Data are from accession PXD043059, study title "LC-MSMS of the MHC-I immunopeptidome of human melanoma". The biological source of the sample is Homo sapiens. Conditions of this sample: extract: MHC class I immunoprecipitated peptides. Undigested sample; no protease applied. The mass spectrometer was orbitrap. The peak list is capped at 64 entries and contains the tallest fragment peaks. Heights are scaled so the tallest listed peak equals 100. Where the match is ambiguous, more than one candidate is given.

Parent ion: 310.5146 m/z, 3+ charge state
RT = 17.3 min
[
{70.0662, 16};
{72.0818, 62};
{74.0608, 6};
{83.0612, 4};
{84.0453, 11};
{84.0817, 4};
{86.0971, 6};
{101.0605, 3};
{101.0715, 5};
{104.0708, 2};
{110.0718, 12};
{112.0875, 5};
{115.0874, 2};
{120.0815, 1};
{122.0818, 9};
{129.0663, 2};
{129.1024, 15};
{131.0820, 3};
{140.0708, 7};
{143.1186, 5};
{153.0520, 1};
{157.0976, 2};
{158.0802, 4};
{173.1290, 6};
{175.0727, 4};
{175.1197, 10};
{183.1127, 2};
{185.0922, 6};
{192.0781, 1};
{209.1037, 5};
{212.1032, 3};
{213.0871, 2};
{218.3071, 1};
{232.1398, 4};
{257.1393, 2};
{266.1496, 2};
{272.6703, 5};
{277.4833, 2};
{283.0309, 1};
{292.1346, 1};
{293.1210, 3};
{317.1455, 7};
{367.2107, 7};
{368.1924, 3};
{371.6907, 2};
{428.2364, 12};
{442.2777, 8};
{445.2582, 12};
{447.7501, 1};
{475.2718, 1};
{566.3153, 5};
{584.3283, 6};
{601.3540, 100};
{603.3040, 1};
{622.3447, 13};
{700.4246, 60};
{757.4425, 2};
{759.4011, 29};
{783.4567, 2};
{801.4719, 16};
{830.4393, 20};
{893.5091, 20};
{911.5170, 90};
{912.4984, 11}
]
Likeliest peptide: QTVGVGRGR
Confidence: 99%
Mass error: +1.8 ppm; Intensity explained: 49%; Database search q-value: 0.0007; Organism: Homo sapiens
Peaks accounted for:
72.08,immonium V
74.06,immonium T
84.05,immonium Q-17
101.07,a1
112.09,immonium R-17
129.10,VG-28 internal
157.10,VG internal
175.12,y1
212.10,b2-18
213.09,b2-17
232.14,y2
272.67,y5^2
368.19,b4-18
428.24,y4-17
584.33,y6-17
601.35,y6
700.42,y7
783.46,y8-18
801.47,y8